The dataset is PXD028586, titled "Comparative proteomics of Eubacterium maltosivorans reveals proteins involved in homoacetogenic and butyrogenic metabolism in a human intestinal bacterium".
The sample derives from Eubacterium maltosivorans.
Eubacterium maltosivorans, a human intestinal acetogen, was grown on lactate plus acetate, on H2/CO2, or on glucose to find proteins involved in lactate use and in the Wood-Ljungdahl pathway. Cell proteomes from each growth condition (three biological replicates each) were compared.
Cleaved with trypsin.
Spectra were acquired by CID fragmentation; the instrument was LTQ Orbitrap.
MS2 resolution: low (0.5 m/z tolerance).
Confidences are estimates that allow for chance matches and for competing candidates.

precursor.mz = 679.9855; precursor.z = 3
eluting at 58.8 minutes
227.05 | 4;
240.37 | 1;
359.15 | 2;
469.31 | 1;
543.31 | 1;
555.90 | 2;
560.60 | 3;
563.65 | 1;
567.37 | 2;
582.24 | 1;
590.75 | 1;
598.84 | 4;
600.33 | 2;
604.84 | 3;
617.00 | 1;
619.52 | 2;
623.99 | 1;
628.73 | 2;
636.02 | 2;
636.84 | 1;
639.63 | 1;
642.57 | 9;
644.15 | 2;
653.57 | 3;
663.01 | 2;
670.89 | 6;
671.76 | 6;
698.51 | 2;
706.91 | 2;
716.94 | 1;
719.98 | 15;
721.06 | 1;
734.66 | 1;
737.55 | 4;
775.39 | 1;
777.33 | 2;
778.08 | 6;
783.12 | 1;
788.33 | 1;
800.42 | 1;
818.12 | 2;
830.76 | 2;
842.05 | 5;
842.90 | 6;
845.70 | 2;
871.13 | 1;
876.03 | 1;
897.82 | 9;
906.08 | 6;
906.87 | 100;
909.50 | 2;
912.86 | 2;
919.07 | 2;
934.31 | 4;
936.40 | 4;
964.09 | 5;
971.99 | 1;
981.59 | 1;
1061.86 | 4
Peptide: LIEEDPTMSFNRNNETK [0.90]
PTMs: none; Elemental formula: C85H136N24O32S; Precursor error: -6.2 ppm; Matched intensity: 55%; Bond coverage: 4 of 16; From protein: Elongation factor G (fusA, A0A4P9CBN8); Residues: 425-441; Species: Eubacterium maltosivorans; Order taken from the database: E4-D5, P6-K17
Interpreted peaks: 227.05 b2, 604.84 y15^3, 642.57 y16^3, 719.98 y12^2, 842.05 y14^2, 897.82 y15-18^2 or y15-17^2, 906.87 y15^2